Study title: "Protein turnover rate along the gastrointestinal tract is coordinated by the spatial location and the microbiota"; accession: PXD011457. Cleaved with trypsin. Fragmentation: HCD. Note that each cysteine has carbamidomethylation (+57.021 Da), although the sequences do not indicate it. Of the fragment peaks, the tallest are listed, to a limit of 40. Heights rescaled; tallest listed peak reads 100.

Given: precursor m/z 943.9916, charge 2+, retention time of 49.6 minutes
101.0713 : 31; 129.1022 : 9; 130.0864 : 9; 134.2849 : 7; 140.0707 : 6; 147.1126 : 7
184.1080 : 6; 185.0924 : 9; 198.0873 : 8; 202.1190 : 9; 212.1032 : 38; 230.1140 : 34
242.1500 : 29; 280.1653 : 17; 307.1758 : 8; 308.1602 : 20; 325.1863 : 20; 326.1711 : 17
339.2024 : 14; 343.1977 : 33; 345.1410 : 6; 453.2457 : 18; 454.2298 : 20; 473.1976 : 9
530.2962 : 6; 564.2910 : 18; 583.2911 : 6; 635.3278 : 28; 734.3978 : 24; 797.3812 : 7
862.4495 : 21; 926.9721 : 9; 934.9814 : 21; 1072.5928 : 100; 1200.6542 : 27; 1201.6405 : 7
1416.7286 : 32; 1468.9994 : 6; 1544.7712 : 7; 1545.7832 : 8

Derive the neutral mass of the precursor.
With 1.00728 as the proton mass, (m/z − 1.00728) × 2 = 1885.969 Da.

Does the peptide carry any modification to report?
No.

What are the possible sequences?
QTLQSEQPLQVARCTK (prob. 99%)

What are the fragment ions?
101.07  a1
129.10  y1-H2O
130.09  y1-NH3
147.11  y1
202.12  a2
212.10  b2-H2O
230.11  b2
242.15  internal LQ
325.19  b3-H2O
326.17  b3-NH3
339.20  internal QPL
343.20  b3
345.14  internal QSE
453.25  b4-H2O
454.23  b4-NH3
473.20  internal QSEQ
564.29  y4
635.33  y5
734.40  y6
797.38  b7-H2O
862.45  y7
934.98  parent-H2O++
1072.59  y9
1200.65  y10
1416.73  y12
1544.77  y13
1545.78  y13 iso1

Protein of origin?
26S proteasome regulatory subunit 7 (Psmc2, P46471), residues 85 to 100.